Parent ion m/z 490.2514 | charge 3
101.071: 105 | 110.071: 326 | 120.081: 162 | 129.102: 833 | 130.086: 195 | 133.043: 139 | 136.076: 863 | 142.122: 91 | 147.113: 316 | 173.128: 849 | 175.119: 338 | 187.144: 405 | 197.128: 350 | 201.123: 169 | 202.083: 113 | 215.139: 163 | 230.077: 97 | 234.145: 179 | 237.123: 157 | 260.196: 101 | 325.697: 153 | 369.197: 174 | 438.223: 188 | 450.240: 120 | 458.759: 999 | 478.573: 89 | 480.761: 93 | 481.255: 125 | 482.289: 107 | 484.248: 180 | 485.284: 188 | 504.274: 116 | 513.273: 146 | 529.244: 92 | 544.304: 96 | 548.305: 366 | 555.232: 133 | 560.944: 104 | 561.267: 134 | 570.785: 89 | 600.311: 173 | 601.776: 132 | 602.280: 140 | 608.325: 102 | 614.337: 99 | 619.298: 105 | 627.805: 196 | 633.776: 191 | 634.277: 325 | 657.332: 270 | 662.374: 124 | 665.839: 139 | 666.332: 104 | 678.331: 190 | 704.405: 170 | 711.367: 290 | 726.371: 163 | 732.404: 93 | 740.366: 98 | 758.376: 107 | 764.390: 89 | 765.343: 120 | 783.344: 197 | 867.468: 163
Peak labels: {"136.08": "imm Y", "175.12": "y1", "187.14": "a2", "197.13": "b2-H2O", "215.14": "b2", "484.25": "precursor-H2O(3+)", "513.27": "y9(2+)", "570.79": "y10(2+)", "602.28": "b6", "619.30": "y11-NH3(2+)", "627.81": "y11(2+)", "678.33": "y12(2+)", "704.41": "y6", "765.34": "b7", "867.47": "y7"}
Ranked matches:
* LTNDGTYSNLSKR, probability 99%
Modified residues: none; Chemical formula: C61H101N19O23; Matched intensity: 27%; Backbone bonds with an ion: 7 of 12; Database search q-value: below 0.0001; Measured neutral mass: 1467.732 Da; Order taken from the database: G5-T6, S8-K12

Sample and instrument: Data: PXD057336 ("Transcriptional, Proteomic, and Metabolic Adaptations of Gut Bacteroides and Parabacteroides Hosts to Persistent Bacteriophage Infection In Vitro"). Proteolytic enzyme: trypsin. Spectra were acquired by HCD fragmentation; the instrument was Orbitrap Exploris 480.